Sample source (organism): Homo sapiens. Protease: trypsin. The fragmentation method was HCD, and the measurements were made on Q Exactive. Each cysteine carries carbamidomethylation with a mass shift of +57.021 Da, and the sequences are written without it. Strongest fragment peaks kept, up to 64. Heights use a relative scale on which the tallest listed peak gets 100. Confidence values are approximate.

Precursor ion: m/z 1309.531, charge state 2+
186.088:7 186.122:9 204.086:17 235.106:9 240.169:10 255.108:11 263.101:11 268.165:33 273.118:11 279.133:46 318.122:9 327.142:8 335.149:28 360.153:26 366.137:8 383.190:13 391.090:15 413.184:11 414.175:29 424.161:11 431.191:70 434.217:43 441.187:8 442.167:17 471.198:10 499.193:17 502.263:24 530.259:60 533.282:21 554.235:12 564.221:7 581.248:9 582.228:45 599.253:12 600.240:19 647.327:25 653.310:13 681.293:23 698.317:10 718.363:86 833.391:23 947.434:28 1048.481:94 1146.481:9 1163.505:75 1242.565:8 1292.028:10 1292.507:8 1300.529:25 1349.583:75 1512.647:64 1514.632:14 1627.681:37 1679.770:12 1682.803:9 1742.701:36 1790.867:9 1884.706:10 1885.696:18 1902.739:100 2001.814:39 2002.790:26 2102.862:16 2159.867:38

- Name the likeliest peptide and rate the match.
  QGSWGTVCDDYWDTNDANVVCR
Match confidence: secure, 99%

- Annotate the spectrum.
  b2 at 186.088, b3-18 at 255.108, b3 at 273.118, y2-17 at 318.122, y2 at 335.149, int. CDD at 391.090, y3 at 434.217, b4-18 at 441.187, b4-17 at 442.167, b5-17 at 499.193, y4 at 533.282, b6-18 at 599.253, b6-17 at 600.240, y5 at 647.327, b7-18 at 698.317, y6 at 718.363, y7 at 833.391, y8 at 947.434, y9 at 1048.481, y10-17 at 1146.481, y10 at 1163.505, precursor-18^2 at 1300.529, y11 at 1349.583, y12 at 1512.647, y13 at 1627.681, y14 at 1742.701, y15-18 at 1884.706, y15-17 at 1885.696, y15 at 1902.739, y16 at 2001.814, y17 at 2102.862, y18 at 2159.867

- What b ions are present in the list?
  b2 and b3.

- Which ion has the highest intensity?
  m/z 1902.739 is labelled y15, which refers to the last 15 residues (CDDYWDTNDANVVCR), charge 1+.

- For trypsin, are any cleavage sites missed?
  No.

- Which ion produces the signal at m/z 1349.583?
  m/z 1349.583 = y11; the last 11 residues (WDTNDANVVCR), charge 1+.